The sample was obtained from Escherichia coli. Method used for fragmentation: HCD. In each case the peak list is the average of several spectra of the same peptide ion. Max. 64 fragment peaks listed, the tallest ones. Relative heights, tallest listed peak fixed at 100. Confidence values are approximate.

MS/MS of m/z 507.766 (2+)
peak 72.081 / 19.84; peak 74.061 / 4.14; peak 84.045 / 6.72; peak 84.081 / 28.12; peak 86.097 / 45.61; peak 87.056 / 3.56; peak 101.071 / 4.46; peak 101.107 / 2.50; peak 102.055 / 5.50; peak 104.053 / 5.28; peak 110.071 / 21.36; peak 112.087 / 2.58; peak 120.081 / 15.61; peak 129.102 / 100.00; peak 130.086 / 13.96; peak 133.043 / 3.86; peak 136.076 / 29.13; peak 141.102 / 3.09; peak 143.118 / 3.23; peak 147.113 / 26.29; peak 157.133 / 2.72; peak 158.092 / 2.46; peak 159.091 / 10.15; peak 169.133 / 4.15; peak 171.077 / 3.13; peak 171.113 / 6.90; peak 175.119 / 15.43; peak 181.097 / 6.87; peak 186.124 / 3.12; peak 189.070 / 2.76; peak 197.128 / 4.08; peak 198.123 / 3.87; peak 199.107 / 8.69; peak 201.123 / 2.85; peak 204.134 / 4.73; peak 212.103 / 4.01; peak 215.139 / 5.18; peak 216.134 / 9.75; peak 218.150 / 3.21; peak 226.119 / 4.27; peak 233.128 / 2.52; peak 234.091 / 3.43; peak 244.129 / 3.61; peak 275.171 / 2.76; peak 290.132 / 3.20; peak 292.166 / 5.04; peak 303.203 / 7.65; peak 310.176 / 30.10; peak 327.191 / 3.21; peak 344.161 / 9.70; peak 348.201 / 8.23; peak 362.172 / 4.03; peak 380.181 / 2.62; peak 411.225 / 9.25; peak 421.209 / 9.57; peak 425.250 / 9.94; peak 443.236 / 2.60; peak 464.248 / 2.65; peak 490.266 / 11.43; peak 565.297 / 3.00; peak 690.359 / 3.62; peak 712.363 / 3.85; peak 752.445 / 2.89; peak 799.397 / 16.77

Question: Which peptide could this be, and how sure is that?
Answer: SKSFFDGVK, high, 99%

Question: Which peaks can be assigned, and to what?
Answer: {"129.102": "y(1)-H2O", "84.081": "K-NH3 immonium", "147.113": "y(1)", "72.081": "V immonium", "799.397": "y(7)", "120.081": "F immonium", "130.086": "y(1)-NH3", "216.134": "b(2)", "199.107": "b(2)-NH3", "303.203": "y(3)", "198.123": "b(2)-H2O", "712.363": "y(6)", "565.297": "y(5)", "275.171": "a(3)", "464.248": "y(8)^2+", "101.107": "K immonium"}